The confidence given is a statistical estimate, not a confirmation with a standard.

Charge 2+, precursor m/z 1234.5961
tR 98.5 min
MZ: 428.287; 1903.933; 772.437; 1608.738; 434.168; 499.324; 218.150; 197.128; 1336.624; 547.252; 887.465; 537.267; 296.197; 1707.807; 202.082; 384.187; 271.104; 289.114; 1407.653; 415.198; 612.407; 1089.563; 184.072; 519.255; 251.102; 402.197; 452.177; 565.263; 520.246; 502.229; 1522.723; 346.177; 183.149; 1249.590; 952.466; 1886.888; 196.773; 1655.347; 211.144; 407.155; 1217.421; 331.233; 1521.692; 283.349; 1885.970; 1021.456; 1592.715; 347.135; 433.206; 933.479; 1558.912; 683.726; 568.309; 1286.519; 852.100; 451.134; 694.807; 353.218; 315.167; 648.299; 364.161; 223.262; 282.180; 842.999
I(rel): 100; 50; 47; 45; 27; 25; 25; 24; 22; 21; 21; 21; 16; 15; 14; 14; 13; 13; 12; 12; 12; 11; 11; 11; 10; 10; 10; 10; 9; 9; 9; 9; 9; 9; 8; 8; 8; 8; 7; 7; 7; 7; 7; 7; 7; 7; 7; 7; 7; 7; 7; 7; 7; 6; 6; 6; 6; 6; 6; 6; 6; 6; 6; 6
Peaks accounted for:
428.287	y4
1903.933	y18
772.437	y7
1608.738	y15
434.168	b4-H2O
499.324	y5
218.150	y2
197.128	internal PV
1336.624	y12
547.252	b5-H2O
887.465	y8
537.267	a5
296.197	internal PVV
1707.807	y16
202.082	internal SN
271.104	internal SNS-H2O
289.114	internal SNS
1407.653	y13
612.407	y6
1089.563	y10
184.072	internal SN-H2O
251.102	b2
402.197	internal SNSL
452.177	b4
565.263	b5
183.149	internal LP-CO
1249.590	y11
952.466	y18++
1886.888	y18-NH3
211.144	internal LP
331.233	y3
1521.692	y14
347.135	b3-H2O
568.309	internal PVVSNA
353.218	internal APLA
315.167	internal NSL
282.180	internal LAP
ID: YSNSLPVVSNASC(cam)TTN(deam)C(cam)LAPLAK (99%)
Mods: carbamidomethylation on C13, deamidation on N16 and carbamidomethylation on C17
Formula: C104H170N28O37S2
Monoisotopic mass: 2467.1723 Da
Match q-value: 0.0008

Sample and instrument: The sample material stems from Dicentrarchus labrax. Recorded for this sample: material: liver; time: 85 days of feeding. Digest: trypsin. Measured on Q Exactive.